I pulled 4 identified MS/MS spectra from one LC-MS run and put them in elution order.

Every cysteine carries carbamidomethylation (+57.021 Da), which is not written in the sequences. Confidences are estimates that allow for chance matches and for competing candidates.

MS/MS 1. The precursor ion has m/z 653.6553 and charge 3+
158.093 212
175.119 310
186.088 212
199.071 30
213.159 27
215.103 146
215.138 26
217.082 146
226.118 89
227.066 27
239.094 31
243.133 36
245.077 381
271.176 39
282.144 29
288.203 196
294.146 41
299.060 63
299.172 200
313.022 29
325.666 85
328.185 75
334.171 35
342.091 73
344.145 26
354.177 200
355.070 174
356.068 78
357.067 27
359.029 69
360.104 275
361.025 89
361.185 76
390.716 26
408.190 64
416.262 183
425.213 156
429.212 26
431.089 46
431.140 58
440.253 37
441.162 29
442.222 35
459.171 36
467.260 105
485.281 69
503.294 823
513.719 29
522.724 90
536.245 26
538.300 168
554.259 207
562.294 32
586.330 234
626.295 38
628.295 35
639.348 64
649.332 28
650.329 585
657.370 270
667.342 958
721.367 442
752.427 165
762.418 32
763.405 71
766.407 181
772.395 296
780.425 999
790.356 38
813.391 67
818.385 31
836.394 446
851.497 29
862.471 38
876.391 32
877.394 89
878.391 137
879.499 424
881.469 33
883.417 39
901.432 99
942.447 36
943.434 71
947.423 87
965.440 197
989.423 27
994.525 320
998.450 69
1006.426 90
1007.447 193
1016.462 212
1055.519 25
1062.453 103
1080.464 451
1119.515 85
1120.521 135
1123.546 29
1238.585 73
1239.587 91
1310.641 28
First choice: IPQQAELVDEDAM[+15.9949]SQIR - very strong
Calculated monoisotopic mass: 1957.9415 Da
Annotated peaks: y1-NH3 158.093 | y1 175.119 | int. LV 213.159 | int. VD 215.103 | int. EL-CO 215.138 | int. DE-CO 217.082 | int. PQ 226.118 | int. DE-H2O 227.066 | int. EL 243.133 | int. DE 245.077 | y2-NH3 271.176 | y2 288.203 | y5++ 325.666 | int. LVD 328.185 | int. DED-H2O 342.091 | int. VDE 344.145 | int. PQQ 354.177 | int. DED 360.104 | y6++ 361.185 | y3 416.262 | int. PQQA 425.213 | int. DEDA 431.140 | int. VDED 459.171 | b4 467.260 | y4-H2O 485.281 | y4 503.294 | b5 538.300 | int. PQQAE 554.259 | y5-CH4SO 586.330 | a6 639.348 | b6-H2O 649.332 | y5 650.329 | y6-CH4SO 657.370 | b6 667.342 | y6 721.367 | a7 752.427 | b7-H2O 762.418 | b7-NH3 763.405 | y7-CH4SO 772.395 | b7 780.425 | y7-H2O 818.385 | y7 836.394 | a8 851.497 | b8-NH3 862.471 | b8 879.499 | y8-CH4SO 901.432 | y8-H2O 947.423 | y8 965.440 | b9 994.525 | y9-CH4SO 1016.462 | y9-H2O 1062.453 | y9 1080.464 | b11 1238.585 | b11 isotope 1239.587

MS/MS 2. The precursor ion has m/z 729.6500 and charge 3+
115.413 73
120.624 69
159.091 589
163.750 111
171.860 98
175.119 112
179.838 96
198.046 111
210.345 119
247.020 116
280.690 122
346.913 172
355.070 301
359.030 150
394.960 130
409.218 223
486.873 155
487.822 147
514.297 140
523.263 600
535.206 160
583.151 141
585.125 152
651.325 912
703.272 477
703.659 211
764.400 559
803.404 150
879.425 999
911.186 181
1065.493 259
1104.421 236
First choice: YDHSEATGSSSWDIQNSFR - strong
Calculated monoisotopic mass: 2185.9301 Da
Annotated peaks: W immonium 159.091 | y1 175.119 | y3 409.218 | y4 523.263 | y5 651.325 | b6 703.272 | y6 764.400 | y7 879.425 | y8 1065.493 | b11-H2O 1104.421

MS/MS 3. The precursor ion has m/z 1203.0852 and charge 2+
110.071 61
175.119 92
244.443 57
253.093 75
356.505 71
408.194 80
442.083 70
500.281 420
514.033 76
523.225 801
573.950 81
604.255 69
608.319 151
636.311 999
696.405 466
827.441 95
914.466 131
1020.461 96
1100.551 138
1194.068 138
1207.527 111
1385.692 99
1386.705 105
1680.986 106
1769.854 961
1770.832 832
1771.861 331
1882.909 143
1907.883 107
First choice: AAQHDLPASEGEVWSMPVPVER - strong
Calculated monoisotopic mass: 2404.1481 Da
Annotated peaks: H immonium 110.071 | y1 175.119 | int. HD 253.093 | b4 408.194 | y4 500.281 | b5 523.225 | b6 636.311 | y6 696.405 | y7 827.441 | y8 914.466 | b10 1020.461 | y9 1100.551 | precursor-H2O++ 1194.068 | y12 1385.692 | y12 isotope 1386.705 | y16 1769.854 | y17 1882.909

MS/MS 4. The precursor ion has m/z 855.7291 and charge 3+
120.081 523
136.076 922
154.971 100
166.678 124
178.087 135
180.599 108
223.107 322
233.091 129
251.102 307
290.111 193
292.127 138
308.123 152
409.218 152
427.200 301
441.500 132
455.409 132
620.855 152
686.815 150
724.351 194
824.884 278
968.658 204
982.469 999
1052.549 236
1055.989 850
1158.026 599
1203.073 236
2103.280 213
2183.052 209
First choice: YSGFFSEVSQDHETMAQVLFSR - strong
Calculated monoisotopic mass: 2564.1642 Da
Annotated peaks: F immonium 120.081 | Y immonium 136.076 | a2 223.107 | b2-H2O 233.091 | b2 251.102 | b3-H2O 290.111 | int. SGF 292.127 | b3 308.123 | y3 409.218 | y14++ 824.884 | y17++ 982.469 | y9 1052.549 | y18++ 1055.989 | y20++ 1158.026

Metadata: Organism: Homo sapiens. enzyme=trypsin. For these spectra the fragmentation method was HCD.